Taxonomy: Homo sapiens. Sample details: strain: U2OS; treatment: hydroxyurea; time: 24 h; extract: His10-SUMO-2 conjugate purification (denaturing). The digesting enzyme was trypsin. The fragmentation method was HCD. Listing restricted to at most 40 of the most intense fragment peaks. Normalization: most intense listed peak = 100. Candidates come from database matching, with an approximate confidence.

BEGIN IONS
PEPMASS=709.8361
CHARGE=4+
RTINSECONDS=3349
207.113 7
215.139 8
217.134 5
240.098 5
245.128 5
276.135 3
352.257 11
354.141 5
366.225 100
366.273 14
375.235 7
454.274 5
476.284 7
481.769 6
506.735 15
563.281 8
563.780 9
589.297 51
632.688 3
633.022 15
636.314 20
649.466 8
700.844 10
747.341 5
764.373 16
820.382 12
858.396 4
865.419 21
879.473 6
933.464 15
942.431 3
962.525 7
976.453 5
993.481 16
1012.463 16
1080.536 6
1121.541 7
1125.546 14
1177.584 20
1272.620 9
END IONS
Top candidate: SFVAHHDFALFQAN[+0.9840]EQQTQC[+57.0215]TSLR [0.70]; or SFVAHHDFALFQANEQQTQC[+57.0215]TSLR at M+1 [0.10]
From protein: Chromodomain-helicase-DNA-binding protein 9 (CHD9, Q3L8U1)
Location: 155-178
Species: Homo sapiens
Precursor neutral mass: 2835.315 Da
Annotation (top candidate):
207.113,a2
375.235,y3
476.284,y4
506.735,b9++
563.281,b10++
563.780,b10++ 13C
636.314,y5
700.844,b12++
747.341,y6-NH3
764.373,y6
858.396,b15++
865.419,y7
976.453,y8-NH3
993.481,y8
1012.463,b9
1121.541,y9
1125.546,b10
1272.620,b11